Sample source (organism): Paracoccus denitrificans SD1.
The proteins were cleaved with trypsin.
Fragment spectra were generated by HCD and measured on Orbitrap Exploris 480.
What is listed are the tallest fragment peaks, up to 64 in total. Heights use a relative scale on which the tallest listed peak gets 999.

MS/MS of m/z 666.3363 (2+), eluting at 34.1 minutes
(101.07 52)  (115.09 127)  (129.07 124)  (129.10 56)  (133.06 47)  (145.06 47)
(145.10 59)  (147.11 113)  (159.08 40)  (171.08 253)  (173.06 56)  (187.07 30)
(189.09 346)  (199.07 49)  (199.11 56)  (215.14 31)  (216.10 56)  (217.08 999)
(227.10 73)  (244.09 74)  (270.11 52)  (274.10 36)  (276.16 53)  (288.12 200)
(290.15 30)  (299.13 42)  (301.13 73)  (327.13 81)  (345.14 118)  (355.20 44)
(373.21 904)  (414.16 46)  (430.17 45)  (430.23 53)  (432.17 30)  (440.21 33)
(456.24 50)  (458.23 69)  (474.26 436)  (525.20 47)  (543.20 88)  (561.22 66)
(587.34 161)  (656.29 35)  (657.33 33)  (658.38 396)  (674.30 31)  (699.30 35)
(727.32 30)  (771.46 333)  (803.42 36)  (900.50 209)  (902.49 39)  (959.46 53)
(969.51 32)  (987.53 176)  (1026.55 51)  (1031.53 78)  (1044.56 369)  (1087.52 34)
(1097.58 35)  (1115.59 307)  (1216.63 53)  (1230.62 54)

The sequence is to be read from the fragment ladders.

The precursor appears at m/z 666.3363 with charge 2+; its neutral mass is 1330.658 Da.

y series | from C-terminus | start H2O + H+ (19.018):
y1 147.11: +128.09 = K
y2 276.16: +129.05 = E
y3 373.21: +97.05 = P
y4 474.26: +101.05 = T
y5 587.34: +113.08 = L/I
y6 658.38: +71.04 = A
y7 771.46: +113.08 = L/I
y8 900.50: +129.04 = E
y9 987.53: +87.03 = S
y10 1044.56: +57.03 = G
y11 1115.59: +71.03 = A
y12 1230.62: +115.03 = D
Intact peptide (MH+) less the final y ion: 101.05 = T

We read the b series from the N-terminus, starting from a proton (1.007):
b2 217.08: +216.07 = perhaps D + T, or E + S (order unknown)
b3 288.12: +71.04 = A
b4 345.14: +57.02 = G
b5 432.17: +87.03 = S
b6 561.22: +129.05 = E
b7 674.30: +113.08 = L/I

With a calculated mass of 1330.662 Da, TDAGSEIALTPEK is the matched peptide. The mass differences alone cannot distinguish L from I.

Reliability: almost certain, 99%
Peak labels: 147.11 (y1 +K), 276.16 (y2 +E), 373.21 (y3 +P), 474.26 (y4 +T), 587.34 (y5 +L), 658.38 (y6 +A), 771.46 (y7 +I), 900.50 (y8 +E), 987.53 (y9 +S), 1044.56 (y10 +G), 1115.59 (y11 +A), 1230.62 (y12 +D), 217.08 (b2 +TD), 288.12 (b3 +A), 345.14 (b4 +G), 432.17 (b5 +S), 561.22 (b6 +E), 674.30 (b7 +I), 129.10 (y1-18), 355.20 (y3-18), 456.24 (y4-18), 1026.55 (y10-18), 1097.58 (y11-18), 199.07 (b2-18), 270.11 (b3-18), 327.13 (b4-18), 414.16 (b5-18), 543.20 (b6-18), 656.29 (b7-18), 727.32 (b8-18), 189.09 (a2), 657.33 (p-18(2+)), 101.07 (int(AG-28)), 129.07 (int(AG)), 145.06 (int(GS)), 159.08 (int(DA-28)), 187.07 (int(DA)), 199.11 (int(TP)), 215.14 (int(LT)), 216.10 (int(AGS)), 227.10 (int(PE)), 244.09 (int(DAG)), 274.10 (int(GSE))
Another precursor seems to contribute: YHEVLVSVDDR (2+, m/z 666.33): 290.15 (y2), 301.13 (b2), 430.17 (b3), 803.42 (y7), 902.49 (y8), 1031.53 (y9)